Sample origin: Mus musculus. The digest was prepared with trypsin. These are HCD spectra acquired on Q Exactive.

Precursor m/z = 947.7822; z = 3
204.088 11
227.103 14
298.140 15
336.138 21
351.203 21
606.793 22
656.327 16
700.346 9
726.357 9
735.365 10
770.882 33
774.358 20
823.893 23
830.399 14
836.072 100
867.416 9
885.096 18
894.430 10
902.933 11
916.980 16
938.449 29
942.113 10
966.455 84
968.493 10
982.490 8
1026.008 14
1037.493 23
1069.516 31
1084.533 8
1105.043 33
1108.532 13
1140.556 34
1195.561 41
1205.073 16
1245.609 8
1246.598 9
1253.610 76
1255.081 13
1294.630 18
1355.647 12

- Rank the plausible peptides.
  MGFPEAASSFRTHQVSAAPTSSAGDGFK
Estimated confidence: secure, 99%
Other possibilities: n/a

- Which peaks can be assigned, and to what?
  internal-PE 227.10 | internal-PEA 298.14 | b3 336.14 | y3 351.20 | b14 2+ 774.36 | b15 2+ 823.89 | y25 3+ 836.07 | b16 2+ 867.42 | y26 3+ 885.10 | b17-NH3 2+ 894.43 | b17 2+ 902.93 | b18 2+ 938.45 | precursor-NH3 3+ 942.11 | y10 966.46 | y19 2+ 982.49 | y20 2+ 1026.01 | y11 1037.49 | y21 2+ 1069.52 | y22 2+ 1105.04 | y12 1108.53 | y23 2+ 1140.56 | y13 1195.56 | y24 2+ 1205.07 | y25 2+ 1253.61 | y14 1294.63 | y27 2+ 1355.65